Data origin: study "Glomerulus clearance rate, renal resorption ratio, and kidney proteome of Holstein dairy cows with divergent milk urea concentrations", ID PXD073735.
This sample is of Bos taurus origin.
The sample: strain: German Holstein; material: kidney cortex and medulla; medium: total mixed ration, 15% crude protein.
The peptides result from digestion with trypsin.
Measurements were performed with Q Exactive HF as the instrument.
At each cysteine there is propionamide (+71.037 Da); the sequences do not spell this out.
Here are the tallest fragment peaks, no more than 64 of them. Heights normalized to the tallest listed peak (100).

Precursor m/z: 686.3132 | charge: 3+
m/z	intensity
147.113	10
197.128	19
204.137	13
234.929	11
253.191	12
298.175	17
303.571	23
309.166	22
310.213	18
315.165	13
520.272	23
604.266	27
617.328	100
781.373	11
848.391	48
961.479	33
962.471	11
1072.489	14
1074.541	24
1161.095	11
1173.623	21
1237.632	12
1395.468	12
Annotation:
147.113 → y1+
204.137 → y2+
520.272 → y5+
617.328 → y6+
309.166 → y6++
1072.489 → y9+
604.266 → b6+
315.165 → y3-NH3+
Interpretation: GFQDGVYAFEYYPSTQGK
ID confidence: 0.90
Modifications: none | Chemical formula: C96H129N21O30 | Bond coverage: 6 of 17 | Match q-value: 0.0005 | Neutral mass: 2055.918 Da
Apparently also in the isolation window: TPVLLMLGQEDR (2+), giving b3+ 298.175, y7+ 848.391, y8+ 961.479, y10+ 1173.623